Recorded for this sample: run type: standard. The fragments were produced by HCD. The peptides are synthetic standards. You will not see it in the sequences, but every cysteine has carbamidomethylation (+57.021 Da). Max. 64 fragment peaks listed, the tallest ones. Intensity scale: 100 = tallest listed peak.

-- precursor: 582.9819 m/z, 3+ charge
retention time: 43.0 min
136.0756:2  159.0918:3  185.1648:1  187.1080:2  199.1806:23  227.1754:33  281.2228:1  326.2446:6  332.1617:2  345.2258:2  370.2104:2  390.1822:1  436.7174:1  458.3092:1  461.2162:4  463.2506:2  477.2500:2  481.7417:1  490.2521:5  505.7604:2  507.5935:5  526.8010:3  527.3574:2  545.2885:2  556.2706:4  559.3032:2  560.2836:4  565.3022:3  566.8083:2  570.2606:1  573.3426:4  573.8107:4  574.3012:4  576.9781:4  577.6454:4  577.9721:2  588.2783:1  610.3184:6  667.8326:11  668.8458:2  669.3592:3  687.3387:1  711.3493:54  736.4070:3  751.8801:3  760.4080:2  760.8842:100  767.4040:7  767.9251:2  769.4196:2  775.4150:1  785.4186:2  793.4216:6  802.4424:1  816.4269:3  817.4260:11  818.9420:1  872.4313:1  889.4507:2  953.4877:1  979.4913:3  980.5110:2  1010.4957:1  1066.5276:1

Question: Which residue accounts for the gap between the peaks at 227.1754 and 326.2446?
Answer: Delta = 99.0692; match: valine (V) (residue mass 99.0684).

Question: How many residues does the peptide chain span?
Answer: A total of 15 residues.

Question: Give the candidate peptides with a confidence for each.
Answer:
#1 LLVSDSSRPGWLNFR	secure, 99%

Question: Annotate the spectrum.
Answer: 159.0918 [imm W] | 187.1080 [internal VS] | 199.1806 [a2] | 227.1754 [b2] | 326.2446 [b3] | 507.5935 [y13 3+] | 545.2885 [y14 3+] | 566.8083 [y9 2+] | 576.9781 [prec-H2O 3+] | 610.3184 [y10 2+] | 667.8326 [y11 2+] | 711.3493 [y12 2+] | 751.8801 [y13-H2O 2+] | 760.8842 [y13 2+] | 817.4260 [y14 2+]